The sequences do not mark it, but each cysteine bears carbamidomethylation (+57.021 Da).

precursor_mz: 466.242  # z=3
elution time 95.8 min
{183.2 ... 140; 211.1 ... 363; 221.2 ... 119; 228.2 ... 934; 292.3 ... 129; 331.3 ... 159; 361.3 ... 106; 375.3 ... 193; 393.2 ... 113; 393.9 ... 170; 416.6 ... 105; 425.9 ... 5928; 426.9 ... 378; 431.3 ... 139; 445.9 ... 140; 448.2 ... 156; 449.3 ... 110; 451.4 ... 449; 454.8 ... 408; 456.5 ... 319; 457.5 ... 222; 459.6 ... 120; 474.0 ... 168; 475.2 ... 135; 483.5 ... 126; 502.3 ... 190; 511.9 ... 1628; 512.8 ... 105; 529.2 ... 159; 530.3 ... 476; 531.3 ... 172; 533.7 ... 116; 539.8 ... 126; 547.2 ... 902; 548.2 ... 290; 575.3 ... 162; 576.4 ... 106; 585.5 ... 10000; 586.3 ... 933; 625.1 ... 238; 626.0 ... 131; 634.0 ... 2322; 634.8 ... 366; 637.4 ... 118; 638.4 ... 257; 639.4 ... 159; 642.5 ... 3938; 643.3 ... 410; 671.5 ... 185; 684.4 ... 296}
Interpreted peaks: y7^2 = 425.9, y9^2 = 511.9, y10^2 = 585.5, y11^2 = 642.5, b2 = 228.2, b5 = 547.2, b2-NH3 = 211.1, b5-NH3 = 530.3, b5-NH3+i = 531.3, b5+i = 548.2
Potential peptides:
1) LNFGDFKEDLAK (99%)
Modified residues: none
Molecular formula: C64H97N15O20
Bond coverage: 4 of 11
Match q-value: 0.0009
Observed mass: 1395.704 Da

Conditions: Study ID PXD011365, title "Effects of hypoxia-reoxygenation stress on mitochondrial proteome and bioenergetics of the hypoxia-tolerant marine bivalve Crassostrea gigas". The sample originates from Magallana gigas. Conditions of this sample: material: gill mitochondria; extract: phosphoprotein-enriched mitochondrial proteins. Cleaved with trypsin. Fragmentation: CID. Fragments were measured at unit resolution, so match them within 0.5 m/z.